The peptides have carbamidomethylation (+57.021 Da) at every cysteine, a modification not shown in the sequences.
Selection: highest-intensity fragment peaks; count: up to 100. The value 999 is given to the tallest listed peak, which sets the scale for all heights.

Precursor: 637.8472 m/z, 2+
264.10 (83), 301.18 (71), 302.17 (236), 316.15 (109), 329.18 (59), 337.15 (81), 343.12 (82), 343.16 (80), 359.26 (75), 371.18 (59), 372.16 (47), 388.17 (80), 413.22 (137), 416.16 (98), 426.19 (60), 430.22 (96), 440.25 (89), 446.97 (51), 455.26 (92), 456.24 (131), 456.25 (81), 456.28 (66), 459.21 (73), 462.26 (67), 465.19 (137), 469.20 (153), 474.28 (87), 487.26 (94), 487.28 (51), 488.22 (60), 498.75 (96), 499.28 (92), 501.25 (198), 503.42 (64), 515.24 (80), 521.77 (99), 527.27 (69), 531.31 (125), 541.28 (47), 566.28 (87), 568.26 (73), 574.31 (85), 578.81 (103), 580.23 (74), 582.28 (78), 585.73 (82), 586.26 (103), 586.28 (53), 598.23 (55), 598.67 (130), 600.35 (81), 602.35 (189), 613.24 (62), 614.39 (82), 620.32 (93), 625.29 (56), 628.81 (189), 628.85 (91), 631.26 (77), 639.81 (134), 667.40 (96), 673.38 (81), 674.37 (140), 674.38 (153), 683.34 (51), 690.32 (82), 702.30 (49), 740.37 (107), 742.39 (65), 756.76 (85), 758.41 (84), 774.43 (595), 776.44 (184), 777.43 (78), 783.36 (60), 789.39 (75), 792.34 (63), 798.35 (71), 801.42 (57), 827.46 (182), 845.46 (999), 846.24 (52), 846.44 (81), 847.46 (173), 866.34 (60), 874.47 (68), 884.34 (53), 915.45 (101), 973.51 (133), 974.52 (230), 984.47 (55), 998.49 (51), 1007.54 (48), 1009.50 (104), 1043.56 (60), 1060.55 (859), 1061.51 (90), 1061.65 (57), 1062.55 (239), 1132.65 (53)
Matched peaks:
359.26	y3
474.28	y4
531.31	y5
602.35	y6
673.38	y7
774.43	y8
845.46	y9
973.51	y10
487.26	y10^2
1060.55	y11
302.17	b3
430.22	b4
801.42	b9
456.28	y4-H2O
827.46	y9-H2O
521.77	y11-H2O^2
578.81	y12-NH3^2
998.49	b11-NH3
628.85	p-H2O^2
329.18	internal ISQ
343.16	internal AGDV
Leading candidate: TISQATAAGDVIK
Probability correct: 99%
Mods: none | Chemical formula: C54H95N15O20 | Theoretical neutral mass: 1273.6878 Da | Mass error: -6.2 ppm | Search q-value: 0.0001 | Cleavage: one end was not made by the enzyme

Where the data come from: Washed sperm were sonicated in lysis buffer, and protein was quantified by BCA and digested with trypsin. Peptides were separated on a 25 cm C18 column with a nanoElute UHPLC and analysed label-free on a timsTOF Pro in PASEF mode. Proteins were proteolysed with trypsin. Recorded on timsTOF Pro.